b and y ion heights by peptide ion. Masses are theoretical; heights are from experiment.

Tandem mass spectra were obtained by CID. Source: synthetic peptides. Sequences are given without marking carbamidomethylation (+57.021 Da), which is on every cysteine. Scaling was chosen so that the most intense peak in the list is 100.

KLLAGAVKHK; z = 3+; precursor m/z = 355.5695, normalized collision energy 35
277.687;100 [b6(2+)]
468.803;21 [y9(2+)]
459.798;18 [b9(2+)]
412.267;9 [y3]
147.113;2 [y1]
327.221;2 [b7(2+)]
355.270;2 [b3]
320.200;1 [y6(2+)]

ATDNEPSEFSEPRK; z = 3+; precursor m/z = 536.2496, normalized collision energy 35
717.828;100 [y12(2+)]
660.315;23 [y11(2+)]
603.293;8 [y10(2+)]
768.352;5 [y13(2+)]
173.092;4 [b2]
400.267;3 [y3]
616.341;3 [y5]
288.119;2 [b3]
382.208;2 [y6(2+)]
402.162;2 [b4]
490.246;2 [y8(2+)]
538.772;2 [y9(2+)]
531.205;1 [b5]
763.410;1 [y6]

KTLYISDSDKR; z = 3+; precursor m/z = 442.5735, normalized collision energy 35
599.309;100 [y10(2+)]
548.785;44 [y9(2+)]
492.243;18 [y8(2+)]
253.140;16 [y4(2+)]
354.170;11 [y6(2+)]
505.273;11 [y4]
707.332;11 [y6]
175.119;10 [y1]
410.712;10 [y7(2+)]
303.214;9 [y2]
506.297;9 [b4]
620.300;8 [y5]
411.224;6 [b7(2+)]
418.241;6 [y3]
576.301;6 [b10(2+)]
820.416;4 [y7]
152.111;3 [y2(2+)]
230.150;3 [b2]
310.654;3 [y5(2+)]
343.234;3 [b3]
353.710;3 [b6(2+)]
512.253;3 [b9(2+)]
619.381;3 [b5]
821.440;3 [b7]
454.740;2 [b8(2+)]
983.479;2 [y8]
1023.499;2 [b9]
209.624;1 [y3(2+)]
706.413;1 [b6]

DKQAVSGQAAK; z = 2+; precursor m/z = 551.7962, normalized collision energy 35
731.405;100 [y8]
859.463;92 [y9]
542.293;88 [b5]
561.299;67 [y6]
660.367;54 [y7]
494.283;49 [y10(2+)]
372.188;33 [b3]
244.129;30 [b2]
474.267;27 [y5]
443.225;23 [b4]
956.480;12 [b10]
629.325;11 [b6]
885.442;7 [b9]
478.743;4 [b10(2+)]
218.150;3 [y2]
289.187;3 [y3]
407.706;3 [b8(2+)]
315.166;2 [b6(2+)]
430.235;2 [y9(2+)]
686.347;2 [b7]
281.153;1 [y6(2+)]
330.687;1 [y7(2+)]
366.206;1 [y8(2+)]

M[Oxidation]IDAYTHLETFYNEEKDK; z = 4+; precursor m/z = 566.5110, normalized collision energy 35
667.968;100 [b16(3+)]
551.930;26 [y13(3+)]
629.964;23 [y15(3+)]
545.747;19 [b9(2+)]
606.284;15 [y14(3+)]
706.000;11 [y17(3+)]
706.310;11 [b17(3+)]
708.338;9 [y11(2+)]
587.275;8 [y9(2+)]
651.796;6 [y10(2+)]
827.391;6 [y13(2+)]
261.127;4 [b2]
424.684;4 [b7(2+)]
463.217;4 [y7(2+)]
518.247;4 [y12(3+)]
519.277;4 [y4]
536.751;4 [y8(2+)]
669.805;4 [b11(2+)]
762.363;4 [y6]
776.868;4 [y12(2+)]
908.923;4 [y14(2+)]
376.154;2 [b3]
596.271;2 [b10(2+)]
648.320;2 [y5]

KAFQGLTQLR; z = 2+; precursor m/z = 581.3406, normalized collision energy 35
687.415;100 [y6]
962.542;73 [y8]
1033.579;72 [y9]
815.473;49 [y7]
517.309;42 [y4]
630.393;15 [y5]
645.372;12 [b6]
987.562;10 [b9]
416.262;9 [y3]
288.203;7 [y2]
874.478;7 [b8]
175.119;6 [y1]
347.208;6 [b3]
200.139;5 [b2]
475.266;5 [b4]
481.775;5 [y8(2+)]
746.420;5 [b7]
532.288;2 [b5]
408.240;1 [y7(2+)]

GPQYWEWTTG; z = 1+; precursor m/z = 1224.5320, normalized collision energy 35
947.405;100 [b7]
1149.500;76 [b9]
1048.452;70 [b8]
761.325;41 [b6]
632.283;20 [b5]
779.336;8 [y6]
942.399;6 [y7]
1070.458;3 [y8]
446.203;2 [b4]
464.214;1 [y4]
593.257;1 [y5]

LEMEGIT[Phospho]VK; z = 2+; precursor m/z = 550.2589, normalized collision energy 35
857.384;100 [y7]
540.279;62 [y4]
243.134;51 [b2]
427.195;28 [y3]
597.301;28 [y5]
673.323;20 [b6]
503.217;19 [b4]
493.717;12 [y8(2+)]
854.337;12 [b7]
726.343;11 [y6]
429.196;10 [y7(2+)]
374.174;8 [b3]
953.405;6 [b8]
246.181;5 [y2]
986.426;4 [y8]
560.238;3 [b5]
299.154;2 [y5(2+)]
363.675;2 [y6(2+)]

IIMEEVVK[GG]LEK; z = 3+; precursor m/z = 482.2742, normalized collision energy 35
609.824;100 [y9(2+)]
666.366;22 [y10(2+)]
227.175;12 [b2]
631.377;11 [y4]
616.301;8 [b5]
365.727;7 [y5(2+)]
715.370;7 [b6]
730.446;7 [y5]
389.239;6 [y3]
544.303;6 [y8(2+)]
415.261;5 [y6(2+)]
649.855;5 [b10(2+)]
276.155;3 [y2]
358.216;3 [b3]
147.113;2 [y1]
316.192;2 [y4(2+)]
585.334;2 [b9(2+)]
814.438;2 [b7]
958.557;2 [y7]
528.792;1 [b8(2+)]
829.514;1 [y6]